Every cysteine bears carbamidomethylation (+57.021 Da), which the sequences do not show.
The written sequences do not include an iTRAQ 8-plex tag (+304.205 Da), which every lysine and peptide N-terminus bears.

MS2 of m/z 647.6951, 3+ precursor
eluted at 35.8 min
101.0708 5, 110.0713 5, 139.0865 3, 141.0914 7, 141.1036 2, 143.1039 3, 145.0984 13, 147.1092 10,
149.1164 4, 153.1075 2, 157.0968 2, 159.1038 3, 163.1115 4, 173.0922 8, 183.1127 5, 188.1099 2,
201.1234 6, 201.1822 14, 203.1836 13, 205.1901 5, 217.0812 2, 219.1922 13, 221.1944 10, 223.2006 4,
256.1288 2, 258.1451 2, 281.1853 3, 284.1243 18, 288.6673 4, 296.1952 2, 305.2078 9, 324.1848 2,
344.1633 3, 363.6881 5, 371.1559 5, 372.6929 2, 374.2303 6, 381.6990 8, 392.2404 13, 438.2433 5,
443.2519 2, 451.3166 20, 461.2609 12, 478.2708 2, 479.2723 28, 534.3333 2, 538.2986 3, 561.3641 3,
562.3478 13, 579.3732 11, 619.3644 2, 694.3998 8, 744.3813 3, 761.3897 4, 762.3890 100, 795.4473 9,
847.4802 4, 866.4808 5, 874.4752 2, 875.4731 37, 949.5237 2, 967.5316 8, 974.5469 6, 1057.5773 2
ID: SSPADLVTATDQK
Conf.: 99%
Formula: C69[13C]14H141N21[15N]2O29
Calculated monoisotopic mass: 1940.0676 Da
Mass error: -2.1 ppm
Share of listed intensity explained: 64%
Bond coverage: 10 of 12
Precursor neutral mass: 1940.063 Da
Order taken from the database: P3-D5
Peak labels: 762.39: b(5) | 875.47: b(6) | 479.27: b(2) | 451.32: y(1) | 284.12: int(PAD) | 562.35: y(2)-17 | 392.24: b(1) | 461.26: b(2)-18 | 579.37: y(2) | 795.45: y(4) | 694.40: y(3) | 173.09: int(TA) | 967.53: y(6) | 201.12: int(VT) | 974.55: b(7) | 866.48: y(5) | 183.11: int(VT-18) | 101.07: imm. Q | 371.16: int(SPAD) | 847.48: a(6) | 561.36: y(2)-18 | 744.38: b(5)-18 | 217.08: int(TD) | 1057.58: b(8)-18 | 949.52: y(6)-18 | 256.13: int(SPA)

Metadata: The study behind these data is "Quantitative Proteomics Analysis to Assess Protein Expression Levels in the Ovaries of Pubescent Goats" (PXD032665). The sample analysed here came from Capra hircus. Protease used: trypsin. Data acquired on Q Exactive HF.